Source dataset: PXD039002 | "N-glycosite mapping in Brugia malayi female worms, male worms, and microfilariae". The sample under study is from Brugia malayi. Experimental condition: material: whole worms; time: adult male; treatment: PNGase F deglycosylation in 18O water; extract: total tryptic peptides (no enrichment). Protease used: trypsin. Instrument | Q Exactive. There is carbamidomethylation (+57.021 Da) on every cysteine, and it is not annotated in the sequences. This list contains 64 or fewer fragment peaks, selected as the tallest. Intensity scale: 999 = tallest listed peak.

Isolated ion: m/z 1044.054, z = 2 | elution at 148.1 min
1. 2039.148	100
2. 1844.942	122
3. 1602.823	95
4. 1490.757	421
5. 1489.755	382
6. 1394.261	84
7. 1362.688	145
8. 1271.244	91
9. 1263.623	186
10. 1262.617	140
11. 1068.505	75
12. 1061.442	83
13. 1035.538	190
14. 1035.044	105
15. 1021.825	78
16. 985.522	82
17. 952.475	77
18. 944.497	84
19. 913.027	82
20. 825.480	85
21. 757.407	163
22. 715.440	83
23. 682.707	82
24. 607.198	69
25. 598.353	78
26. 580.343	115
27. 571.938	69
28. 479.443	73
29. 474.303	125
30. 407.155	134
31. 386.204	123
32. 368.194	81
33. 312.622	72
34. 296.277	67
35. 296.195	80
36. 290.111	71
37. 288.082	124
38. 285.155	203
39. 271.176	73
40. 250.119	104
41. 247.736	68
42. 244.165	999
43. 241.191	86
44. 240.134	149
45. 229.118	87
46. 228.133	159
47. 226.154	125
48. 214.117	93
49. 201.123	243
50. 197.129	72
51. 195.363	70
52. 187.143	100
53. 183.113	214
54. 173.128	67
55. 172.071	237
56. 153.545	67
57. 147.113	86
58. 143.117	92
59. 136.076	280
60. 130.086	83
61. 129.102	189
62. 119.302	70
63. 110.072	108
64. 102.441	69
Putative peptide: VTLNGIGAVNYEVGDDLIPK 0.90
Bonds covered: 8 of 19
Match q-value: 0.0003
Precursor neutral mass: 2086.093 Da
Residues whose order the peaks leave open: V1-T2, L3-G5, G7-V9, N10-Y11, E12-V13, G14-I18
Matched peaks:
y2	244.165
y14+i	1490.757
y14	1489.755
Y immonium	136.076
b2	201.123
int(NG)	172.071
b2-H2O	183.113
int(LNG)	285.155
precursor-NH3^2	1035.538
y1-H2O	129.102
y11+i	1263.623
y7	757.407
int(LN)	228.133
y11	1262.617
int(NYE)	407.155
y2-H2O	226.154
int(GDD)	288.082
int(TLNG)	386.204
b6-H2O	580.343
precursor-H2O^2	1035.044
y15	1602.823
int(VN)	214.117
int(EV)	229.118
y1	147.113
b9	825.480
y1-NH3	130.086
y9	985.522
b3-H2O	296.195
b6	598.353
a2	173.128